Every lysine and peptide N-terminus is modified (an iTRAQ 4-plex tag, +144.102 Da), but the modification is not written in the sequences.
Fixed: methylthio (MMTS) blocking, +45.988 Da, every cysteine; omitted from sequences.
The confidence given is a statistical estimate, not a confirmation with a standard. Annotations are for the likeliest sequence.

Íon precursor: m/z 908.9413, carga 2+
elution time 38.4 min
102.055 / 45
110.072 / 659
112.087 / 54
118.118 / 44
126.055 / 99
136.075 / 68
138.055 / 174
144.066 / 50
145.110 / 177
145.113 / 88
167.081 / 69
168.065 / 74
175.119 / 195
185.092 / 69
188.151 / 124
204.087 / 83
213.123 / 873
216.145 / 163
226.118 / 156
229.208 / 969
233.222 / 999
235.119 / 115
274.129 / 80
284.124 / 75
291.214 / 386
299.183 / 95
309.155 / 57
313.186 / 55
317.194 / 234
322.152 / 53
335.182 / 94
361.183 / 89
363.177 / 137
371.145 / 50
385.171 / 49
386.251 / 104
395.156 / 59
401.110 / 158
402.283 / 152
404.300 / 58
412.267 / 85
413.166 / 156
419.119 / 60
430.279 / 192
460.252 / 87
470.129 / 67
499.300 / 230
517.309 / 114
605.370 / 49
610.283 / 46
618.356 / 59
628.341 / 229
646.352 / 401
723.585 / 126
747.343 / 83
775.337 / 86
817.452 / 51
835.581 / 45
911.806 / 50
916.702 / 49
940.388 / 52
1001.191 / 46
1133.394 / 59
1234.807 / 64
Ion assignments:
mz,ion
213.123,y2
216.145,b1
317.194,b2
430.279,b3
517.309,b4
646.352,b5
299.183,b2-H2O
412.267,b3-H2O
499.300,b4-H2O
628.341,b5-H2O
188.151,a1
402.283,a3
618.356,a5
284.124,int(EPG)
322.152,int(HPS)
363.177,int(PQH)
413.166,int(EPGE)
102.055,Imm-E
110.072,Imm-H
145.110,tag ion
Ranking:
- ATLSEPGEEPQHPSPP | highly likely, 90%
Calculated mass: 1815.8761 Da; Matched intensity: 43%; Protein: Protein phosphatase 1 regulatory subunit 1B (Ppp1r1b, Q60829); Protein's organism: Mus musculus; Measured neutral mass: 1815.868 Da

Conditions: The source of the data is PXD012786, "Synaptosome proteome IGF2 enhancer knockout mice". Sample organism: Mus musculus. Conditions of this sample: strain: 129S1 background; material: striatal synaptosomes; itraq channels: wild type and Igf2 enhancer knockout striatum pools. Digest: trypsin. Source instrument: Q Exactive.